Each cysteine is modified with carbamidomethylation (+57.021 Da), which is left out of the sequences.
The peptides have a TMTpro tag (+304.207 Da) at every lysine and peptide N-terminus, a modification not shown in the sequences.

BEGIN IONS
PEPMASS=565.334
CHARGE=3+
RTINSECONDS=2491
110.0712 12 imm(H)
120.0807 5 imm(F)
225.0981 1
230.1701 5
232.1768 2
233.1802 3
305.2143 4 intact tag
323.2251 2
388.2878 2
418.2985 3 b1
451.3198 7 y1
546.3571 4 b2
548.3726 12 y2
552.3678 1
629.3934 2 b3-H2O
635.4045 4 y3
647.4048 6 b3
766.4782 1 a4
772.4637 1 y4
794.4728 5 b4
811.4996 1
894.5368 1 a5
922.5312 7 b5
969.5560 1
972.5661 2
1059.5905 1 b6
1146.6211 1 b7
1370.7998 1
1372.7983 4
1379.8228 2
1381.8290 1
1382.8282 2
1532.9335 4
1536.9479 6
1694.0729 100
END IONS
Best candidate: LQTFQHSPK
How sure: very strong, 99%
Lower-ranked matches: n/a
Mods: only the fixed ones
Formula: C65[13C]14H126N16[15N]4O20
Calculated mass: 1692.9808 Da
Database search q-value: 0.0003
Protein match: IQ motif and SEC7 domain-containing protein 3 (Iqsec3, Q76M68)
Residues: 1047-1055
Organism: Rattus norvegicus
Measured neutral mass: 1692.980 Da

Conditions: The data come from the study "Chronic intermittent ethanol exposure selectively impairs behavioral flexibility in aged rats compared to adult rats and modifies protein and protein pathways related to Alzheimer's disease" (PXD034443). Sample species: Rattus norvegicus. Proteolysis: trypsin. The data come from Q Exactive HF.